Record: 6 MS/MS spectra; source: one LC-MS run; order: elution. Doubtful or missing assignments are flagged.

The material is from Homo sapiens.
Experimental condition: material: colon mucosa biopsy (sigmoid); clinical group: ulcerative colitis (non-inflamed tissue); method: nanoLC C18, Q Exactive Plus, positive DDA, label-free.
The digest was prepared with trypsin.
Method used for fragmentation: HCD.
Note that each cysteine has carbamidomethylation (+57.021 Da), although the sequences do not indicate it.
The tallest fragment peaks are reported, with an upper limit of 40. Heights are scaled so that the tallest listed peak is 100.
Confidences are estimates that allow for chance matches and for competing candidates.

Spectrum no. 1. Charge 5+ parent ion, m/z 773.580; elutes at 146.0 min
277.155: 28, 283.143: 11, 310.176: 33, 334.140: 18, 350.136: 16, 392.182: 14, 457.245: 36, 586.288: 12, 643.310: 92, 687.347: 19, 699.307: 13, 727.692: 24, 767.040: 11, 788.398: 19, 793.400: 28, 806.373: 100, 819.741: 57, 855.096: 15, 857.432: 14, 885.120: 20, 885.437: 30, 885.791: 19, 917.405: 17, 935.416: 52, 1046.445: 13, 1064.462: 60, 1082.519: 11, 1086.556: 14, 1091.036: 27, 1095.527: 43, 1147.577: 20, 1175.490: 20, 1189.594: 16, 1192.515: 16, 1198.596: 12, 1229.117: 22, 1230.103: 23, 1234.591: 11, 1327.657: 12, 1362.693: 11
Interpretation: YIDQEELNKTKPIWTRNPDDITQEEYGEFYK isolated at M+1
Probability correct: 0.90
Peak assignments: b2 = 277.16; y2 = 310.18; int(GEF) = 334.14; int(EYG) = 350.14; b3 = 392.18; y3 = 457.25; y4 = 586.29; y5 = 643.31; y6 = 806.37; b20 3+ = 819.74; b21 3+ = 857.43; y7-H2O = 917.41; y7 = 935.42; y8-H2O = 1046.45; y8 = 1064.46; y9-NH3 = 1175.49; y9 = 1192.52; b20 2+ = 1229.12; b10 = 1234.59; b22-NH3 2+ = 1327.66; b11 = 1362.69

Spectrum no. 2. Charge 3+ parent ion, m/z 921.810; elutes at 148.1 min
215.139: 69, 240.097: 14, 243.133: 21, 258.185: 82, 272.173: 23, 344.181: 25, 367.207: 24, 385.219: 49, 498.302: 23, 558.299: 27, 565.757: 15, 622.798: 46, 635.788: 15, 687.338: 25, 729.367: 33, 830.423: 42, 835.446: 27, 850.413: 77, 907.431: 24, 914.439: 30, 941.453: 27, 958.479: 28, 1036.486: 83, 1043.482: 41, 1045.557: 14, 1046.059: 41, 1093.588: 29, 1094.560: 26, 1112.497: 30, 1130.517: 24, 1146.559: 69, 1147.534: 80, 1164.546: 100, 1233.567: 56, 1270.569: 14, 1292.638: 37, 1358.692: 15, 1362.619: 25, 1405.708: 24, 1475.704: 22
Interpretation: TLEQSNSKLEVQIKQWYETNAPR isolated at M+1
Probability correct: 0.80
Peak assignments: b2 = 215.14; int(LE) = 243.13; y2 = 272.17; b3 = 344.18; int(QIKQ) = 498.30; y5 = 558.30; y6 = 687.34; y7 = 850.41; y8 = 1036.49; y17 2+ = 1045.56; y17 2+ isotope = 1046.06; y18-H2O 2+ = 1093.59; b18-NH3 2+ = 1094.56; y9-NH3 = 1147.53; y9 = 1164.55; y10 = 1292.64; y11 = 1405.71

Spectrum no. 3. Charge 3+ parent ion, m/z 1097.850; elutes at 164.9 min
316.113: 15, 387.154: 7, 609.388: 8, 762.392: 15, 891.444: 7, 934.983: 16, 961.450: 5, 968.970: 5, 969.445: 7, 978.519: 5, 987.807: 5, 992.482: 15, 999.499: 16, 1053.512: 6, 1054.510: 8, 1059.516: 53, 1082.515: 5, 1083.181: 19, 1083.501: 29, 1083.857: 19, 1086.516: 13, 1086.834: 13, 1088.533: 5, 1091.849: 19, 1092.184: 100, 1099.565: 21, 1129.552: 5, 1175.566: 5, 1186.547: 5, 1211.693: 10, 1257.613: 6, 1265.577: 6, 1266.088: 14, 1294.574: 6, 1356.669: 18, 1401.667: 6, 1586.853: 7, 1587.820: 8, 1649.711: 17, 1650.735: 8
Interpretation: DAEAWFTSRTEELNREVAGHTEQLQMSR
Probability correct: 0.90
Peak assignments: b3 = 316.11; b4 = 387.15; y6 = 762.39; y7 = 891.44; y16 2+ = 934.98; y8 = 992.48; y17 2+ = 999.50; b18 2+ = 1053.51; y27 3+ = 1059.52; p-H2O 3+ = 1091.85; p-NH3 3+ = 1092.18; y9 = 1129.55; y10 = 1186.55; y11 = 1257.61; b22 2+ = 1265.58; b22 2+ isotope = 1266.09; b11 = 1294.57; y12 = 1356.67; b14 = 1650.74

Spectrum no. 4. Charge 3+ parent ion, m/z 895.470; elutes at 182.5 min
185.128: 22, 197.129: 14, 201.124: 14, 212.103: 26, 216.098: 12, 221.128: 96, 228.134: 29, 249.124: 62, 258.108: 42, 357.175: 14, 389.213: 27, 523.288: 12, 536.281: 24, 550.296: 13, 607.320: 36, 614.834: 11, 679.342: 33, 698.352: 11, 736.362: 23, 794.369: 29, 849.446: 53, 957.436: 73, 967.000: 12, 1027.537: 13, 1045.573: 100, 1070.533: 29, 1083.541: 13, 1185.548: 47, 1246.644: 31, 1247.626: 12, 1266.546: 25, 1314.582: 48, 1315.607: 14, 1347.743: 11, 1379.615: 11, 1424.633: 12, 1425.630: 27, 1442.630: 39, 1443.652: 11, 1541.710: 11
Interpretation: GAEVNQVKEQLLQSN(+0.98)PVLEAFGNAK
Probability correct: 0.45
Close rivals: GAEVNQVKEQLLQ(+0.98)SNPVLEAFGNAK (confidence 0.35); GAEVNQVKEQLLQSNPVLEAFGNAK isolated at M+1 (confidence 0.10)
Peak assignments under the best match: y2-NH3 = 201.12; b3 = 258.11; b4 = 357.18; y4 = 389.21; y10 2+ = 523.29; y5 = 536.28; y6 = 607.32; y13-H2O 2+ = 679.34; b7 = 698.35; y7 = 736.36; y8 = 849.45; y10 = 1045.57; b10 = 1083.54; y12 = 1247.63

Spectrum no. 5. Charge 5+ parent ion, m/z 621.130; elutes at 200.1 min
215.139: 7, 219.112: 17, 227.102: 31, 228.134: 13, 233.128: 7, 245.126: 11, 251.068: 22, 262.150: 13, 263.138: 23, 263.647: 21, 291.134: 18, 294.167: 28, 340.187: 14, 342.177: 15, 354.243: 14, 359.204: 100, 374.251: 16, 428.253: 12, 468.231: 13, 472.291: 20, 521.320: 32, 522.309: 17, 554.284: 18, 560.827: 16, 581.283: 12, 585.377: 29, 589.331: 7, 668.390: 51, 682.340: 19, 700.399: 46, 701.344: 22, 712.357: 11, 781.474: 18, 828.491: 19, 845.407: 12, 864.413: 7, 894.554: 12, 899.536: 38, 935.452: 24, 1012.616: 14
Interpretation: EVDLKDYEDQQKQLEQVIAKDLLPSR isolated at M+1
Probability correct: 0.85
Peak assignments: y4-NH3 2+ = 228.13; y2-NH3 = 245.13; y2 = 262.15; y3-NH3 = 342.18; y3 = 359.20; int(IAKD) = 428.25; y4 = 472.29; y5 = 585.38; b6-H2O = 682.34; y6 = 700.40; y7 = 828.49; b7-H2O = 845.41; y8 = 899.54; y9 = 1012.62

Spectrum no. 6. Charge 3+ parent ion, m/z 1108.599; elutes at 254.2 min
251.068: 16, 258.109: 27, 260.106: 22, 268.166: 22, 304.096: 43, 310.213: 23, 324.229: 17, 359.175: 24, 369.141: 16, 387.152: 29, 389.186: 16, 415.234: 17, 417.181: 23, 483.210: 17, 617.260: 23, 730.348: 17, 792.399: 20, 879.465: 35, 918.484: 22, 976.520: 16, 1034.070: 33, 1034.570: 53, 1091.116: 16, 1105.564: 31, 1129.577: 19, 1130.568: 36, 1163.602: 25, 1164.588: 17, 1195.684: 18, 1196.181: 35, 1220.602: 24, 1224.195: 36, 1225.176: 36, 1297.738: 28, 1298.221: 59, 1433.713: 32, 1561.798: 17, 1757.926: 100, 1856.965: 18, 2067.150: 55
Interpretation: VMQEEIFGPILPIVPVKNVDEAINFINER
Probability correct: 0.99
Peak assignments: int(QE) = 258.11; int(MQ) = 260.11; int(GPI) = 268.17; int(PIV) = 310.21; int(PIL) = 324.23; b3 = 359.18; int(QEE-H2O) = 369.14; int(QEE) = 387.15; int(IFGP) = 415.23; b5 = 617.26; b6 = 730.35; y6 = 792.40; y15 2+ = 879.47; y8 = 976.52; y18 2+ = 1034.07; y18 2+ isotope = 1034.57; y9 = 1105.56; y21 2+ = 1195.68; y21 2+ isotope = 1196.18; y10 = 1220.60; y22 2+ = 1224.20; y23 2+ = 1297.74; y12 = 1433.71; y13 = 1561.80; y15 = 1757.93; y16 = 1856.97; y18 = 2067.15